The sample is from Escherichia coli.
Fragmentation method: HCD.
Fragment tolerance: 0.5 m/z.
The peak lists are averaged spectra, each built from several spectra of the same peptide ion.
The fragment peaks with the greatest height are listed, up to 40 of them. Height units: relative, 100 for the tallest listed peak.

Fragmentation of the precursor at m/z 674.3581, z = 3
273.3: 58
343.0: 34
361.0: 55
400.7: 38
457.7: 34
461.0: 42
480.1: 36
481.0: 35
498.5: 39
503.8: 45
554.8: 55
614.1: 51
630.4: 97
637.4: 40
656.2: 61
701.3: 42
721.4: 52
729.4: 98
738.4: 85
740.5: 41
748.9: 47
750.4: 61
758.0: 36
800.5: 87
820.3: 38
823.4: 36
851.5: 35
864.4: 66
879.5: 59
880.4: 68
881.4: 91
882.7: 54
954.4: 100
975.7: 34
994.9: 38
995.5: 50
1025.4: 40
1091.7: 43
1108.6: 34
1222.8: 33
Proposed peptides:
  RNMIN[Deamidated]VALNN[Deamidated]GTLQHPVK 0.50
  RN[Deamidated]MINVALNN[Deamidated]GTLQHPVK 0.45
Source protein: Small ribosomal subunit protein uS5 (rpsE, P0A7W1)
Organism: Escherichia coli
Fragment assignments (best match):
273.3: 58 <?>
343.0: 34 <y_3>
361.0: 55 <?>
400.7: 38 <b_7++>
457.7: 34 <?>
461.0: 42 <?>
480.1: 36 <y_4>
481.0: 35 <?>
498.5: 39 <?>
503.8: 45 <?>
554.8: 55 <y_10++>
614.1: 51 <?>
630.4: 97 <b_5>
637.4: 40 <?>
656.2: 61 <?>
701.3: 42 <?>
721.4: 52 <y_6>
729.4: 98 <b_6>
738.4: 85 <?>
740.5: 41 <?>
748.9: 47 <?>
750.4: 61 <?>
758.0: 36 <?>
800.5: 87 <b_7>
820.3: 38 <?>
823.4: 36 <?>
851.5: 35 <?>
864.4: 66 <?>
879.5: 59 <y_8>
880.4: 68 <?>
881.4: 91 <?>
882.7: 54 <?>
954.4: 100 <?>
975.7: 34 <?>
994.9: 38 <?>
995.5: 50 <?>
1025.4: 40 <?>
1091.7: 43 <?>
1108.6: 34 <y_10>
1222.8: 33 <?>